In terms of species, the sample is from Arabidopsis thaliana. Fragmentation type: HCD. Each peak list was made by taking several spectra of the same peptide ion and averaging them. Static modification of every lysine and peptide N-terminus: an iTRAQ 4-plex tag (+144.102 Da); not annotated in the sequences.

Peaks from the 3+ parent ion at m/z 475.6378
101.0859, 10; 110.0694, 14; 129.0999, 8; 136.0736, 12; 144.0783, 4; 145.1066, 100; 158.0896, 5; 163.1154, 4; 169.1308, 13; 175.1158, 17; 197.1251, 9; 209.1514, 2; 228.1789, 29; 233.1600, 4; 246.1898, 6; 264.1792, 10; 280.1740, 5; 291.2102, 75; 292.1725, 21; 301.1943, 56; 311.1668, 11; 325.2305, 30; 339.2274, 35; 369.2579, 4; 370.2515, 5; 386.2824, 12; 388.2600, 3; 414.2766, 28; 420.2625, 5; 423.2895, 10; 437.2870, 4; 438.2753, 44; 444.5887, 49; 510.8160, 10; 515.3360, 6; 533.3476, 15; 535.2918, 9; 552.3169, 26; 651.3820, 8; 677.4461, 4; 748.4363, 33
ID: FLKPVNFK
Chance of being right: 99%
Runners-up: none close
Molecular formula: C62[13C]9H113N14[15N]3O13 | Monoisotopic mass: 1423.8917 Da | Bond coverage: 7 of 7 | Organism: Arabidopsis thaliana | Residues the ladder does not order: none
Peak annotations:
  145.1066 intact tag
  264.1792 a1
  291.2102 y1
  292.1725 b1
  311.1668 internal PVN
  339.2274 b3++
  420.2625 y2-H2O
  437.2870 b5++
  438.2753 y2
  510.8160 y6++
  535.2918 y3-NH3
  552.3169 y3
  651.3820 y4
  677.4461 b3
  748.4363 y5